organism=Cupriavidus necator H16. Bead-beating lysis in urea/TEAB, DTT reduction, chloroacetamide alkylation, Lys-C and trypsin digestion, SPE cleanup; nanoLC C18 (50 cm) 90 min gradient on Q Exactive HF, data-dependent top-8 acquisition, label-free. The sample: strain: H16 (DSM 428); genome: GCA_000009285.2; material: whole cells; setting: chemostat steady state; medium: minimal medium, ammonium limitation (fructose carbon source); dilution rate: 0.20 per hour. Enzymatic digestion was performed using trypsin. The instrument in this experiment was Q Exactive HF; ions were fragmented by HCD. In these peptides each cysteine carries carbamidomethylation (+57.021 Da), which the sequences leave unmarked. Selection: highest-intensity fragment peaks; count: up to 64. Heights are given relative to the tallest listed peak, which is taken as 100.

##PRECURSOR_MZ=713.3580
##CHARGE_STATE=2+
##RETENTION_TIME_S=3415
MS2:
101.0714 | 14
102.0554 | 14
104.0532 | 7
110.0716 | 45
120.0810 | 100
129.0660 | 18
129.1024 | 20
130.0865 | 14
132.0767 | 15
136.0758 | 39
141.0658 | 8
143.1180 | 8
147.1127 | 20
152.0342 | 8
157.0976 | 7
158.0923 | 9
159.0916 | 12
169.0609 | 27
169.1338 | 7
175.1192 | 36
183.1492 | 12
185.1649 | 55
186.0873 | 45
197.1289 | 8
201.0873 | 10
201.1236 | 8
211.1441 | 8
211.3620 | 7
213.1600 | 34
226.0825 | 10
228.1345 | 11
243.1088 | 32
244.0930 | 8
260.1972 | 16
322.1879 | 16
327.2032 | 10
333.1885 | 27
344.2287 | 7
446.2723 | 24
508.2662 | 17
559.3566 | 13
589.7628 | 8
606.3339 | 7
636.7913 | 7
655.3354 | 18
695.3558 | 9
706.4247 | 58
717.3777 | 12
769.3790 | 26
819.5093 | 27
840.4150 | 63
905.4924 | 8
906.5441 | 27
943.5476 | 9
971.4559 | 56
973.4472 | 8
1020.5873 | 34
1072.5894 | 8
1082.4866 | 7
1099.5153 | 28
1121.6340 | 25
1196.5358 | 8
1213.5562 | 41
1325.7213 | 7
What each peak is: 175.1192 -> y(1) +R, 322.1879 -> y(2) +F, 508.2662 -> y(3) +W, 655.3354 -> y(4) +F, 769.3790 -> y(5) +N, 840.4150 -> y(6) +A, 971.4559 -> y(7) +M, 1099.5153 -> y(8) +Q, 1213.5562 -> y(9) +N, 213.1600 -> b(2) +VL, 327.2032 -> b(3) +N, 158.0923 -> y(1)-NH3, 1082.4866 -> y(8)-NH3, 1196.5358 -> y(9)-NH3, 185.1649 -> a(2), 186.0873 -> int(AN), 228.1345 -> int(LN), 243.1088 -> int(NQ), 101.0714 -> imm(Q), 104.0532 -> imm(M), 120.0810 -> imm(F), 159.0916 -> imm(W)
Peptide candidates: {"VLNQMANFWFR": "very high, 99%"}
PTMs: none | Formula: C67H96N18O15S | Share of listed intensity explained: 49% | Bond coverage: 9 of 10 | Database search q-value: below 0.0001 | Species: Cupriavidus necator | Residues whose order the peaks leave open: V1-L2